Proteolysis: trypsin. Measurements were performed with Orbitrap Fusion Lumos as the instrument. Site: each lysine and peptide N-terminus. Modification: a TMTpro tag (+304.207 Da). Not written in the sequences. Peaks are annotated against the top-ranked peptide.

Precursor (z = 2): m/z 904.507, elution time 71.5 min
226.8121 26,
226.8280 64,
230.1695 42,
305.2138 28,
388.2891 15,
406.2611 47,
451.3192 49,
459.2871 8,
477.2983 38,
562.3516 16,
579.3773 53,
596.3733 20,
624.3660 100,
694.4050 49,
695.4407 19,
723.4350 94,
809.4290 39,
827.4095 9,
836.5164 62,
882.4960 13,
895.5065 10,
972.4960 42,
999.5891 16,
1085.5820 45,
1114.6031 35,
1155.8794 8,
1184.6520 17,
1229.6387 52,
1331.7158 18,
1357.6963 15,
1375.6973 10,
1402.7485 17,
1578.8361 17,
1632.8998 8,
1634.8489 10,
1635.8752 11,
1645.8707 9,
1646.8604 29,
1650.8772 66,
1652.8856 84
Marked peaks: 451.3192 -> y1 +K | 579.3773 -> y2 +Q | 694.4050 -> y3 +D | 809.4290 -> y4 +D | 972.4960 -> y5 +Y | 1085.5820 -> y6 +L | 1184.6520 -> y7 +V | 1331.7158 -> y8 +F | 1402.7485 -> y9 +A | 406.2611 -> b1 +T | 477.2983 -> b2 +A | 624.3660 -> b3 +F | 723.4350 -> b4 +V | 836.5164 -> b5 +L | 999.5891 -> b6 +Y | 1114.6031 -> b7 +D | 1229.6387 -> b8 +D | 1357.6963 -> b9 +Q | 562.3516 -> y2-NH3 | 459.2871 -> b2-H2O | 596.3733 -> a3 | 695.4407 -> a4 | 895.5065 -> parent-H2O^2 | 305.2138 -> whole tag
Likeliest peptide: TAFVLYDDQK (prob. 99%)
PTMs: only the fixed ones; Calculated mass: 1807.0013 Da; Backbone bonds with an ion: 9 of 9; Measured neutral mass: 1806.999 Da; Order taken from the database: none